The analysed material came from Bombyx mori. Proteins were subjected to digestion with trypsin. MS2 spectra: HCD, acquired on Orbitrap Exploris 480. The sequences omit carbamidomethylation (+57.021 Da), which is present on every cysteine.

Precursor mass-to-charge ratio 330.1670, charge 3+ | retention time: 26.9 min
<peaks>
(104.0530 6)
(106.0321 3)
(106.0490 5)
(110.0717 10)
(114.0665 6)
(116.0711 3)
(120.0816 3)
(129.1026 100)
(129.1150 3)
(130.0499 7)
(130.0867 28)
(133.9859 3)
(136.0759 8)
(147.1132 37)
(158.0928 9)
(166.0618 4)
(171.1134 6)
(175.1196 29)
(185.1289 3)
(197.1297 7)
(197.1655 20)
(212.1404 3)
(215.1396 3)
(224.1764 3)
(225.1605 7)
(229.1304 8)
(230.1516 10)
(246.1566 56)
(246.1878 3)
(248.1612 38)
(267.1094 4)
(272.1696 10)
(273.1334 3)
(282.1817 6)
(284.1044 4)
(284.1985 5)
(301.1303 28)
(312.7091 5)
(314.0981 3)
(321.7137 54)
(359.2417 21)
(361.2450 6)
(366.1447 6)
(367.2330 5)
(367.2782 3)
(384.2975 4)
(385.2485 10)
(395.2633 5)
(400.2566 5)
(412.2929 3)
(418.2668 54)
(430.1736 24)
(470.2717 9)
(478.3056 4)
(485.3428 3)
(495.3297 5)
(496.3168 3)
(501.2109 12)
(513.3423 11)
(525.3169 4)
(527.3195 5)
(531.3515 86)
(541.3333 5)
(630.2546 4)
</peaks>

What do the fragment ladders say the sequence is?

Given a precursor m/z of 330.1670 and a charge of 3+, the neutral mass equals 987.479 Da.

The y-ion series, read from the C-terminus, with a start of 19.018 (water plus a proton):
y1 175.1196: +156.1018 = R
y2 246.1566: +71.0370 = A
y3 359.2417: +113.0851 = L/I
From the last y ion to the whole peptide (MH+): 629.24 = a gap, left open

b series (read from the N-terminus; start 1.007, a proton):
b2 301.1303: +300.1230 = tentatively H + Y, or N + W, order unknown
b3 430.1736: +129.0433 = E
b4 501.2109: +71.0373 = A
b5 630.2546: +129.0437 = E
Last b ion to MH+ minus water: 340.22 = a gap, left open

What the steps support is [gap 300.1230]EAELAR; they leave the rest open. L = Leu or Ile.

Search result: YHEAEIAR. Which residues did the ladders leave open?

The gap of 300.1230 is YH, calculated 300.122.
Peptide mass: 987.477 Da (calculated).

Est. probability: 0.99
Labelled peaks: 175.1196 = y1 +R, 246.1566 = y2 +A, 359.2417 = y3 +I, 301.1303 = b2 +YH, 430.1736 = b3 +E, 501.2109 = b4 +A, 630.2546 = b5 +E, 158.0928 = y1-NH3, 229.1304 = y2-NH3, 470.2717 = y4-H2O, 273.1334 = a2, 110.0717 = imm. H, 129.1150 = imm. R, 136.0759 = imm. Y